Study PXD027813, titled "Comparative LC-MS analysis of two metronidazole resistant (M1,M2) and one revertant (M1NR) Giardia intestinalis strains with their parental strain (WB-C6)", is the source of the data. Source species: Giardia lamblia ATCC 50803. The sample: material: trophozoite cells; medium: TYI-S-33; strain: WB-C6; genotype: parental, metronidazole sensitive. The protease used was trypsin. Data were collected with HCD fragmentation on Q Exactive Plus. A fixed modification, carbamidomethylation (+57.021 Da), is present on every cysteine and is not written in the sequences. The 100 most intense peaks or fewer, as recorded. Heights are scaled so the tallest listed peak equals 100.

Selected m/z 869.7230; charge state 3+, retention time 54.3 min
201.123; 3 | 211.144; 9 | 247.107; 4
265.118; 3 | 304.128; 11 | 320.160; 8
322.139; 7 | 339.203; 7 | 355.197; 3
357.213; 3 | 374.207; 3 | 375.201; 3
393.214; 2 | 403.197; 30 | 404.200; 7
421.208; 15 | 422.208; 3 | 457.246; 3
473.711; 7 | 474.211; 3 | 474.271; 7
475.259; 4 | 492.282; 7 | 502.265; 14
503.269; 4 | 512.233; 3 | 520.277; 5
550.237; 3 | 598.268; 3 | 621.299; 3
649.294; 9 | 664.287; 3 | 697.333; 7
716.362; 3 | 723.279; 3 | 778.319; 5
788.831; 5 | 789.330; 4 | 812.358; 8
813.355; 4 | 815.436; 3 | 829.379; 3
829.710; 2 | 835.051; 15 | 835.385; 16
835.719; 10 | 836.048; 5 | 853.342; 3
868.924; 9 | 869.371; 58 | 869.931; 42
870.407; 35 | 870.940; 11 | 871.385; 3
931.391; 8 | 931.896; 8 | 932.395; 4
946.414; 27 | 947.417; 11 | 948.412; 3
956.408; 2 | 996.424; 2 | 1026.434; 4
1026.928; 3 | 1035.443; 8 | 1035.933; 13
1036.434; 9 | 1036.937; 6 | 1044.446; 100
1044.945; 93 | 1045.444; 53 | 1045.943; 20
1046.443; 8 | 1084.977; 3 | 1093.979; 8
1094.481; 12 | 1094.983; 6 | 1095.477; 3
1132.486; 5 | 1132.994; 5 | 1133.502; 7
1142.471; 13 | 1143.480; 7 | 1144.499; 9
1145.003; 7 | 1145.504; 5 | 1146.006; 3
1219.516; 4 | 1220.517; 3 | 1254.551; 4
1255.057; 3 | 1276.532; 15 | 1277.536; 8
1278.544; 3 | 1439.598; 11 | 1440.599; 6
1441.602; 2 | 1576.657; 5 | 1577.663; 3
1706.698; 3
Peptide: VGYTVPEGVEHYGSGEPANNGTCGR, probability 0.99
Calculated monoisotopic mass: 2606.1456 Da | Precursor mass error: +0.6 ppm | Intensity explained: 66% | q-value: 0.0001 | Residues whose order the peaks leave open: G2-Y3, P6-E7, G8-V9, G15-E16, P17-A18, G21-R25
Fragment matches: 201.12 -> internal TV, 247.11 -> internal YT-H2O, 265.12 -> internal YT, 304.13 -> internal GYT-H2O, 320.16 -> b3, 322.14 -> internal GYT, 393.21 -> a4, 403.20 -> b4-H2O, 404.20 -> b4-H2O M+1, 421.21 -> b4, 422.21 -> b4 M+1, 473.71 -> y9^2, 474.21 -> y9^2 M+1, 492.28 -> a5, 502.27 -> b5-H2O, 503.27 -> b5-H2O M+1, 512.23 -> internal PEGVE, 520.28 -> b5, 550.24 -> y5, 649.29 -> internal PEGVEH, 664.29 -> y6, 778.32 -> y7, 788.83 -> y15^2, 789.33 -> y15^2 M+1, 853.34 -> y16^2, 931.39 -> y18^2, 931.90 -> y18^2 M+1, 932.40 -> y18^2 M+2, 946.41 -> y9, 947.42 -> y9 M+1, 948.41 -> y9 M+2, 1035.44 -> y20-H2O^2, 1035.93 -> y20-NH3^2, 1036.43 -> y20-NH3^2 M+1, 1036.94 -> y20-NH3^2 M+2, 1044.45 -> y20^2, 1044.95 -> y20^2 M+1, 1045.44 -> y20^2 M+2, 1045.94 -> y20^2 M+3, 1084.98 -> y21-H2O^2, 1093.98 -> y21^2, 1094.48 -> y21^2 M+1, 1094.98 -> y21^2 M+2, 1095.48 -> y21^2 M+3, 1132.49 -> y11, 1144.50 -> y22^2, 1145.00 -> y22^2 M+1, 1145.50 -> y22^2 M+2, 1146.01 -> y22^2 M+3, 1219.52 -> y12, 1220.52 -> y12 M+1, 1254.55 -> y24^2, 1255.06 -> y24^2 M+1, 1276.53 -> y13, 1277.54 -> y13 M+1, 1278.54 -> y13 M+2, 1439.60 -> y14, 1440.60 -> y14 M+1, 1441.60 -> y14 M+2, 1576.66 -> y15, 1577.66 -> y15 M+1